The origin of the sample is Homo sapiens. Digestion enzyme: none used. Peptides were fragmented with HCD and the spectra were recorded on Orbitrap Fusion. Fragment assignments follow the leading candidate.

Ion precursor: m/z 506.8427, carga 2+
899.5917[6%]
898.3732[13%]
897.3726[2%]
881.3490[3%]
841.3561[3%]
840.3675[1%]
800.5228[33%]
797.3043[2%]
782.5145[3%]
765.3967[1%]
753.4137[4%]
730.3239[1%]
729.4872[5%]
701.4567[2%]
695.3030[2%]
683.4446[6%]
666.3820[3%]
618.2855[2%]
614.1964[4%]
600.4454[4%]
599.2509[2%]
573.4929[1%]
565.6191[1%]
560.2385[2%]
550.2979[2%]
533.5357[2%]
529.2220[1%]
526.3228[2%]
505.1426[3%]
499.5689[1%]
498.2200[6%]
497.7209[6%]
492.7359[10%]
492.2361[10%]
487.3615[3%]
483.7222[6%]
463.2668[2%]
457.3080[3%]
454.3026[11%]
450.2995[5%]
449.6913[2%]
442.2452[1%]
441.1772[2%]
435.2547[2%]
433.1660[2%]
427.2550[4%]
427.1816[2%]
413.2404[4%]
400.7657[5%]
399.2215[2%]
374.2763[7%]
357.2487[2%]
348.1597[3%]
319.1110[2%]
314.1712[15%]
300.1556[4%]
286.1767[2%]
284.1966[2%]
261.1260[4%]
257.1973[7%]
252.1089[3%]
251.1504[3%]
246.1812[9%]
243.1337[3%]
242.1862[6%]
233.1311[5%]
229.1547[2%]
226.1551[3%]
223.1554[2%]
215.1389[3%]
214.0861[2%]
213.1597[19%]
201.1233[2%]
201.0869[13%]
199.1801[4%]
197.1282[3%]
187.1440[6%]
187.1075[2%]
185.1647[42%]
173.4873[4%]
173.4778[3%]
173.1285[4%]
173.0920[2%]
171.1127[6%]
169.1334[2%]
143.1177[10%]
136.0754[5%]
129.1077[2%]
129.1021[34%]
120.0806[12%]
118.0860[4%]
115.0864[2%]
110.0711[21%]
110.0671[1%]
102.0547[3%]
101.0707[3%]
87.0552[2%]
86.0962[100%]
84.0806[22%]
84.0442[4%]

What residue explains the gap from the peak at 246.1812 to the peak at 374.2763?
The residue mass of lysine (K) is 128.0950, which matches the gap of 128.0951.

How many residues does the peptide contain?
The peptide is 9 residues long.

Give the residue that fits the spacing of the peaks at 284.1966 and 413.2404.
That is a gap of 129.0438, so it matches glutamate (E) (residue mass 129.0426).

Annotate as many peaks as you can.
y1 +V: 118.0860
y2 +K: 246.1812
y3 +K: 374.2763
y4 +I: 487.3615
y5 +I: 600.4454
y6 +E: 729.4872
y7 +A: 800.5228
y7^2: 400.7657
y8 +V: 899.5917
y8^2: 450.2995
b2 +IV: 213.1597
b3 +A: 284.1966
b4 +E: 413.2404
b5 +I: 526.3228
y2-NH3: 229.1547
y3-NH3: 357.2487
y7-H2O: 782.5145
a2: 185.1647
internal-VA-CO: 143.1177
internal-VA: 171.1127
internal-AE-CO: 173.0920
internal-AE: 201.0869
internal-EI-CO: 215.1389
internal-IK: 242.1862
internal-EI: 243.1337
internal-KK: 257.1973
internal-VAE: 300.1556
internal-AEI: 314.1712
internal-AEII: 427.2550
immonium E-H2O: 84.0442
immonium K-NH3: 84.0806
immonium L/I: 86.0962
immonium E: 102.0547

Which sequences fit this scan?
IVAEIIKKV
Confidence: 99%
Other possibilities: n/a

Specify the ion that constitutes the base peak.
The ion observed at m/z 86.0962 is immonium L/I. It represents the immonium ion of leucine or isoleucine.

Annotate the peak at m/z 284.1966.
Peak m/z 284.1966 -> b3: the first 3 residues (IVA), charge 1+.